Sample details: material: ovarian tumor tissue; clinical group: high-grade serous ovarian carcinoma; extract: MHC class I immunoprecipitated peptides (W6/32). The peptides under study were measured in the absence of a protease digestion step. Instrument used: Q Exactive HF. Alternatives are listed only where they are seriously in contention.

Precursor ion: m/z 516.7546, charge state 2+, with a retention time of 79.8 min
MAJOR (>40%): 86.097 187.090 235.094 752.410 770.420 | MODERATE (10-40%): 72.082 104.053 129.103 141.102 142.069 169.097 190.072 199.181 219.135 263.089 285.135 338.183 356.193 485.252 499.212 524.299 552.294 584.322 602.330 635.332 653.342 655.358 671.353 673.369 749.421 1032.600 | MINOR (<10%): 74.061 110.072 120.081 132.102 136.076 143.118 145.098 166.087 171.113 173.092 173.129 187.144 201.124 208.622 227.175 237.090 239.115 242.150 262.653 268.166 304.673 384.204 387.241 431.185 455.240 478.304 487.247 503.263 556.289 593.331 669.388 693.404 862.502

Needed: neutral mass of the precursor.
From (m/z − 1.00728) × 2 we get 1031.495 Da.

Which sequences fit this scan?
MMPAVFHTV (firm)

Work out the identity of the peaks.
y2 (219.135), y3 (356.193), y4 (503.263), y5 (602.330), y6 (673.369), y7 (770.420), b2 (263.089), y2-H2O (201.124), y3-H2O (338.183), y4-H2O (485.252), y5-H2O (584.322), y6-H2O (655.358), y7-H2O (752.410), a2 (235.094), int(PA-CO) (141.102), int(AV-CO) (143.118), int(PA) (169.097), int(AV) (171.113), int(HT) (239.115), int(PAV) (268.166), int(FH) (285.135), int(VFH) (384.204), int(AVFH) (455.240), int(PAVFH) (552.294), int(PAVFHT) (653.342), immonium V (72.082), immonium T (74.061), immonium M (104.053), immonium H (110.072), immonium F (120.081)

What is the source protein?
RB1-inducible coiled-coil protein 1 (RB1CC1, Q8TDY2), residues 107 to 115.

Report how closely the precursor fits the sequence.
The m/z should be 516.7539 in theory, so the error is +1.4 ppm.

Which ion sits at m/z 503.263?
The peak at m/z 503.263 comes from y4, that is, the last 4 residues (FHTV), charge 1+.